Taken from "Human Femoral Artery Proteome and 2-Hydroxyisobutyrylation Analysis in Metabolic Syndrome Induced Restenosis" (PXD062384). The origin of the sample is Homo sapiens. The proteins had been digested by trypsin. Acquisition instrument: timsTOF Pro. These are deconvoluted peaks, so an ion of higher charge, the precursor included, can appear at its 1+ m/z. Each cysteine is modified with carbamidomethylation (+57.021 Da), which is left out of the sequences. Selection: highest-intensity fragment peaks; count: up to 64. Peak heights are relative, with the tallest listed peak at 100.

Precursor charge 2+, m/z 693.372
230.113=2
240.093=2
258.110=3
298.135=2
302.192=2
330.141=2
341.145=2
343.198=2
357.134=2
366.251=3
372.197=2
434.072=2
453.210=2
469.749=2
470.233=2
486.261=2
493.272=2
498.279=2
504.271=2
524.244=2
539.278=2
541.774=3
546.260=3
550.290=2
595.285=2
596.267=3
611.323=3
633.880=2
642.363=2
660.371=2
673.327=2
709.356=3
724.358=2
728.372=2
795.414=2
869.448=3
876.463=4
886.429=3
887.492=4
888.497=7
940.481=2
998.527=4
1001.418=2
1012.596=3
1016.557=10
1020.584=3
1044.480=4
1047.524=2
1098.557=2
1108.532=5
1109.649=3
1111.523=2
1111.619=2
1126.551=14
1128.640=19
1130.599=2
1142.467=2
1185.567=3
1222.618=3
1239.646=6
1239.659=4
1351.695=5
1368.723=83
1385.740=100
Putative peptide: QELQNLRDEIK
Assignment confidence: 99%
Modifications: none | Molecular formula: C58H100N18O21 | Theoretical neutral mass: 1384.7310 Da | Share of listed intensity explained: 50% | Cleavages seen: 6 of 10 | Taxon: Homo sapiens | Stretches of unproven order: Q1-E2, L3-Q4, N5-L6, D8-E9
Interpreted peaks: 504.271 y4; 660.371 y5; 887.492 y7; 1128.640 y9; 258.110 b2; 1126.551 b9; 1239.646 b10; 486.261 y4-H2O; 642.363 y5-H2O; 998.527 y8-NH3; 1111.619 y9-NH3; 1239.659 y10-H2O; 595.285 b5-H2O; 596.267 b5-NH3; 709.356 b6-NH3; 1108.532 b9-H2O; 1222.618 b10-NH3; 611.323 b10-H2O++; 230.113 a2; 343.198 a3; 1098.557 a9; 1385.740 p